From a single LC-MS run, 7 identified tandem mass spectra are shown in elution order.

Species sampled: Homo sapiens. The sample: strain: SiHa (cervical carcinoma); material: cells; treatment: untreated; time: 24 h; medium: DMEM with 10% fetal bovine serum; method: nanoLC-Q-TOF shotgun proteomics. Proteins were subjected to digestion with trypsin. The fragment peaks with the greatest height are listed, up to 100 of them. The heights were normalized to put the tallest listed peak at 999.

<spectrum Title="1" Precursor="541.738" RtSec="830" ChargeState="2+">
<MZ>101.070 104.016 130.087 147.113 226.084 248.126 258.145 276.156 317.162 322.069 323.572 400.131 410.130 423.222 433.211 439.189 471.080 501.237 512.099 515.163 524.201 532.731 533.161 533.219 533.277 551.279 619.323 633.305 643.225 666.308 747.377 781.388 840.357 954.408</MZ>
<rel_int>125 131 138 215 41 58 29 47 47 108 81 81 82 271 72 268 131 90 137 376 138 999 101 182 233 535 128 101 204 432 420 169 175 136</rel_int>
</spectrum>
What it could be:
- QNC[+71.0371]DQFEK	good, 90%
Species: Bos taurus
Annotation: y1 (147.11); y2 (276.16); y3 (423.22); y4 (551.28); y5 (666.31); y6 (840.36); y7 (954.41); y1-NH3 (130.09); y2-H2O (258.15); y4-H2O (533.28); b2-NH3 (226.08); b3-NH3 (400.13); b4-NH3 (515.16); b5-NH3 (643.23); a1 (101.07); prec-H2O^2 (532.73); prec-NH3^2 (533.22)

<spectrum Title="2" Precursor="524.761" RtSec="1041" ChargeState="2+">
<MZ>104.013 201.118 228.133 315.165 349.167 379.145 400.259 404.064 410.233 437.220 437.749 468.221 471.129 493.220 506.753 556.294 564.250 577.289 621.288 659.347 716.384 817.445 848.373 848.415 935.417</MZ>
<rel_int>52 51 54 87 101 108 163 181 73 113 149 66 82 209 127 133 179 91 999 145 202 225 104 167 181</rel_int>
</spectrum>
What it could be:
- LSGGLGAGSC[+71.0371]R	good, 90%
Species: Homo sapiens
Annotation: y2 (349.17); y4 (493.22); y5 (564.25); y6 (621.29); y9 (848.42); y10^2 (468.22); b4 (315.17); b5-H2O (410.23); internal-GGL (228.13)

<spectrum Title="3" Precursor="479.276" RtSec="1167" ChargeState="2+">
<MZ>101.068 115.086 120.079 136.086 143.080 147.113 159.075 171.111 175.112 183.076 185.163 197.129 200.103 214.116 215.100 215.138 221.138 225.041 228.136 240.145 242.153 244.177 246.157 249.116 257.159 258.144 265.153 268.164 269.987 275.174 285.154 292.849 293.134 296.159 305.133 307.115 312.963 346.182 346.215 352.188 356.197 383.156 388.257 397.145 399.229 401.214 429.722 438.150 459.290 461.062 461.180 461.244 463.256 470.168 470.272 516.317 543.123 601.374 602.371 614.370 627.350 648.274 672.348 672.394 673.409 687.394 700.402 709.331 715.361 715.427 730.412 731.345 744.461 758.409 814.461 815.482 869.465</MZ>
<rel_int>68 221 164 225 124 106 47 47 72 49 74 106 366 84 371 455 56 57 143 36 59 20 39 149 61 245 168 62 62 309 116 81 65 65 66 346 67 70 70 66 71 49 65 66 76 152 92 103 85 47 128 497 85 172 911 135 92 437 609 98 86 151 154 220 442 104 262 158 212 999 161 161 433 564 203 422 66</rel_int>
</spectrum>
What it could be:
- AAAAAQKQAK	good, 90%
Molecular formula: C40H72N14O13
Species: Homo sapiens
Annotation: y1 (147.11); y3 (346.22); y5 (602.37); y6 (673.41); y8 (815.48); b2 (143.08); b3 (214.12); b4 (285.15); b5 (356.20); a2 (115.09); prec-H2O^2 (470.27)

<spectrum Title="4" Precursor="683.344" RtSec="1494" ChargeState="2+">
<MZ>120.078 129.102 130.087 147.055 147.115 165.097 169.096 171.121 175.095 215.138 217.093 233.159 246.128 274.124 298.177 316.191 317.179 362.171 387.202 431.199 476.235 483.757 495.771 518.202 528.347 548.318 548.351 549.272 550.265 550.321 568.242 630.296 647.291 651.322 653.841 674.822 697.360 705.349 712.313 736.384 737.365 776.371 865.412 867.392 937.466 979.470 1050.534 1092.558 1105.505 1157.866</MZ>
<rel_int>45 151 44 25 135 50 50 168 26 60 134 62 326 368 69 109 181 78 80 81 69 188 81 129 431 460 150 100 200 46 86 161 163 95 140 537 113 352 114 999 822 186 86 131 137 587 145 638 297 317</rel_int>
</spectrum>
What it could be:
- C[+71.0371]VLNEGMPIYR	good, 90%
Species: Homo sapiens
Annotation: y4 (548.32); y6 (736.38); y7 (865.41); y8 (979.47); y9 (1092.56); b2 (274.12); b3 (387.20); b5 (630.30); a2 (246.13); prec-NH3^2 (674.82)

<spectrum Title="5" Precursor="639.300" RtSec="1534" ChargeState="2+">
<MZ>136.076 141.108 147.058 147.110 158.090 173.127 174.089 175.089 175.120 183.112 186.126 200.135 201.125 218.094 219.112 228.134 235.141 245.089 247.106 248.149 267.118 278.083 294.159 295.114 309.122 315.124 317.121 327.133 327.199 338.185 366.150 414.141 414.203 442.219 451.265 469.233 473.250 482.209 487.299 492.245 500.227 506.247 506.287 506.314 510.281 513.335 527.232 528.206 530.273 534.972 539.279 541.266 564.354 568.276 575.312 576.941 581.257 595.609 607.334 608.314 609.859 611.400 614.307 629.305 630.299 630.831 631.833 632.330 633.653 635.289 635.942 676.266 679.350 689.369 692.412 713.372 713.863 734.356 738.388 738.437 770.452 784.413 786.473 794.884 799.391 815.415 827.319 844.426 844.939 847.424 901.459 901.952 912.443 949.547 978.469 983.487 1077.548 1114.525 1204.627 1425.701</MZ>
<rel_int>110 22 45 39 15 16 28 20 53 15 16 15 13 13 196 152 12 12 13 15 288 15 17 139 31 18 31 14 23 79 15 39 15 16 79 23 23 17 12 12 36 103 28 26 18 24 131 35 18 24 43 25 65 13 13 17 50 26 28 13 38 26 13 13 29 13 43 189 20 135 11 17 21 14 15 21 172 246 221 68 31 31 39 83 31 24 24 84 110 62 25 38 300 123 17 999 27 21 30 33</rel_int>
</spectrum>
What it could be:
- YMAC[+71.0371]C[+71.0371]LLYR	good, 90%
Annotation: y1 (175.12); y2 (338.19); y3 (451.27); y4 (564.35); y5 (738.39); y6 (912.44); y7 (983.49); y7^2 (492.25); y8 (1114.53); b2 (295.11); b3 (366.15); b6 (827.32); y1-NH3 (158.09); a2 (267.12); prec-H2O^2 (630.30); imm Y (136.08)

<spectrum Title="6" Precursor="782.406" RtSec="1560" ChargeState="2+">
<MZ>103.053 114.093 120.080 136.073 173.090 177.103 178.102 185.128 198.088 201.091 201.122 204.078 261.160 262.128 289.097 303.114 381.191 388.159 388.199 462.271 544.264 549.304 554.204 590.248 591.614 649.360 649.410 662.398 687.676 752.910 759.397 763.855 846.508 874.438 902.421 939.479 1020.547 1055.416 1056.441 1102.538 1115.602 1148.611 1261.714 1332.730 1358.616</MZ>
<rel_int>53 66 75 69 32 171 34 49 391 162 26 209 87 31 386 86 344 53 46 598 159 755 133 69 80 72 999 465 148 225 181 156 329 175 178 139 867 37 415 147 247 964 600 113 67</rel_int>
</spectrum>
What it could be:
- GC[+71.0371]ALQC[+71.0371]AILSPAFK	good, 90%
Annotation: y4 (462.27); y5 (549.30); y6 (662.40); y8 (846.51); y9 (1020.55); y10 (1148.61); y11 (1261.71); y12 (1332.73); b3 (303.11); b5 (544.26); b8 (902.42); b10 (1102.54); a2 (204.08); internal-AL (185.13); internal-LS (201.12); imm F (120.08)

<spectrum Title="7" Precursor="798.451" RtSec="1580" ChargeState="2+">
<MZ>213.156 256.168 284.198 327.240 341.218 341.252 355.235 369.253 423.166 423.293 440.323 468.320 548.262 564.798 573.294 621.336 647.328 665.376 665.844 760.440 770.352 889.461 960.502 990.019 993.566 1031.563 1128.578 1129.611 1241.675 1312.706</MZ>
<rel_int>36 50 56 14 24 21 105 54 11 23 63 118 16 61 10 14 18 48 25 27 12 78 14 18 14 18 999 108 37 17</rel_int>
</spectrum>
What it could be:
- VLAALPAAELVQAC[+71.0371]R	good, 90%
Species: Homo sapiens
Annotation: y4 (548.26); y5 (647.33); y7 (889.46); y8 (960.50); y10 (1128.58); y10^2 (564.80); y11 (1241.68); y11^2 (621.34); y12 (1312.71); b2 (213.16); b3 (284.20); b4 (355.24); b5 (468.32); a4 (327.24); a5 (440.32); internal-LAA (256.17); internal-LVQ (341.22); internal-LAAL (369.25)